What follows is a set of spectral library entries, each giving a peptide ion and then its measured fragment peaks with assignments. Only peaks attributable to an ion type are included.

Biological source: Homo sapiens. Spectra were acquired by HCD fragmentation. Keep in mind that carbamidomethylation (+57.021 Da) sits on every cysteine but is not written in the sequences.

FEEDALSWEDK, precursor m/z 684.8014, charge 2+
102.055; 12 (imm. E) | 120.081; 100 (imm. F) | 129.103; 4 (y1-H2O) | 147.113; 5 (y1) | 201.123; 7 (int(LS)) | 245.076; 4 (int(ED))
249.123; 72 (a2) | 262.139; 12 (y2) | 274.119; 6 (int(SW)) | 277.118; 36 (b2) | 300.154; 5 (int(DAL)) | 316.113; 4 (int(EDA))
373.173; 8 (y3-H2O) | 391.183; 10 (y3) | 577.262; 17 (y4) | 664.292; 31 (y5) | 777.378; 17 (y6) | 848.412; 13 (y7)
963.443; 18 (y8) | 1074.468; 9 (y9-H2O) | 1092.486; 40 (y9) | 1221.526; 9 (y10)
Probability correct: 99%